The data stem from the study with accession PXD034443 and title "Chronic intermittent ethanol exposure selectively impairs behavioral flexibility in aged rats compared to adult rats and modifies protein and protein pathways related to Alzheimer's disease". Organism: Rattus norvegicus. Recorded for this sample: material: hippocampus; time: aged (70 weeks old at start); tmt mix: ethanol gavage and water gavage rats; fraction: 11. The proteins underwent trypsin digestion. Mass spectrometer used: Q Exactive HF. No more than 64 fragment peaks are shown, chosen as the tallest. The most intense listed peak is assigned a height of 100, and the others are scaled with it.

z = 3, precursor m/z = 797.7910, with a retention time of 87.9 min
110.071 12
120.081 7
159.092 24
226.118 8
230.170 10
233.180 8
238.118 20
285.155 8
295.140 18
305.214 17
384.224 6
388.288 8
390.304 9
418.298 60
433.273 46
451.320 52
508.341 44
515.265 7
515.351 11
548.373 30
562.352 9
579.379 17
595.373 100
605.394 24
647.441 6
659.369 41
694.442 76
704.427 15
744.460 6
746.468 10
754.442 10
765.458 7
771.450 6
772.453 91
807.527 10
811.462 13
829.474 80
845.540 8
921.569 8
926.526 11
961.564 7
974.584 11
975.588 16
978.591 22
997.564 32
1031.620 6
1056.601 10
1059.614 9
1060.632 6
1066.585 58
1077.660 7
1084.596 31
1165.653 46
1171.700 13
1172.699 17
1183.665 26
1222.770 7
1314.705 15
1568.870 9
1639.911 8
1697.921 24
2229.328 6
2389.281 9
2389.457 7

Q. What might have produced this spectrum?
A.
1) [TMTpro]-QPEIGPASVMVGNLVSGK[TMTpro] 0.99

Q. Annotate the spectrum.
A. y1 451.320 | y2 508.341 | y3 595.373 | y4 694.442 | y5 807.527 | y6 921.569 | y7 978.591 | y8 1077.660 | b1 433.273 | b3 659.369 | b4 772.453 | b5 829.474 | b6 926.526 | b7 997.564 | b8 1084.596 | b9 1183.665 | b10 1314.705 | b14 1697.921 | y7-NH3 961.564 | y8-NH3 1060.632 | b4-H2O 754.442 | b5-H2O 811.462 | b8-H2O 1066.585 | b9-H2O 1165.653 | a4 744.460 | a8 1056.601 | internal GPA 226.118 | internal GNL 285.155 | internal VGNL 384.224 | cleaved tag 305.214
Probably mixed in: [TMTpro]-ITVQVEPVC[Carbamidomethyl]GVGVVVPK[TMTpro] (3+, m/z 796.81): y2 548.373 | y3 647.441 | b4 746.468 | b5 845.540 | b6 974.584